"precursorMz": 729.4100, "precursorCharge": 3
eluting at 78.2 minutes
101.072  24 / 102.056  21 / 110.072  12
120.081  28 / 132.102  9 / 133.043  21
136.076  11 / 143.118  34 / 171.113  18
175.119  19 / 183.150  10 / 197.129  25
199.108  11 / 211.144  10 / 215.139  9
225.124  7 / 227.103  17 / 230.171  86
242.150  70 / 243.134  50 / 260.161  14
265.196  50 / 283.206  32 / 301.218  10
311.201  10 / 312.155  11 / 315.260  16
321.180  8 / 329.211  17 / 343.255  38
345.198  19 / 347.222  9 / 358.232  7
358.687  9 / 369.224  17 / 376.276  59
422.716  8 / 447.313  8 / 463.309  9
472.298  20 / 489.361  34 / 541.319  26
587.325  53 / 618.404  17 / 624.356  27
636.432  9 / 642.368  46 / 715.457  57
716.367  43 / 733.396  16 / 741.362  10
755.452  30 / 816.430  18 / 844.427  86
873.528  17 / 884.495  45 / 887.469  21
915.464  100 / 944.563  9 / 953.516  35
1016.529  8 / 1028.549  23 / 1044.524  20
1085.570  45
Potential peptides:
1. [TMT6plex]-DPVTLEC[Carbamidomethyl]VVAGTPELK[TMT6plex] 99%
PTMs: a TMT 6/10/11-plex tag on the N-terminus, carbamidomethylation on C7 and a TMT 6/10/11-plex tag on K16; Molecular formula: C91[13C]8H166N20[15N]2O30S; Theoretical neutral mass: 2185.2070 Da; Matched intensity: 33%; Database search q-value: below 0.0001; Protein: Titin (Ttn, A2ASS6); Organism: Mus musculus; Neutral mass: 2185.208 Da
Peak labels: 102.056 = immonium E, 133.043 = immonium C(cam), 230.171 = tag ion, 345.198 = b1, 358.232 = y4²⁺, 376.276 = y1, 489.361 = y2, 541.319 = b3, 618.404 = y3, 624.356 = b4-H2O, 642.368 = b4, 715.457 = y4, 755.452 = b5, 873.528 = y6, 884.495 = b6, 944.563 = y7, 1016.529 = a7, 1044.524 = b7

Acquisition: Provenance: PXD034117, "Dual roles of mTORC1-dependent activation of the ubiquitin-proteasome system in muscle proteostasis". Organism of origin: Mus musculus. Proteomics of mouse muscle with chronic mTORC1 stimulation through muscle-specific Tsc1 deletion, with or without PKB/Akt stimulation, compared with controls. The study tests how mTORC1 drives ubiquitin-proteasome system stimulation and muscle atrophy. Gastrocnemius or tibialis anterior lysed in SDC, trypsin digested, TMT 10-plex labeled, high-pH fractionated into 12 fractions; nanoLC (EASY-nLC 1000, C18, 90 min gradient) on Q Exactive HF, HCD. Protein cleavage by trypsin. Tandem mass spectra were obtained on Q Exactive HF.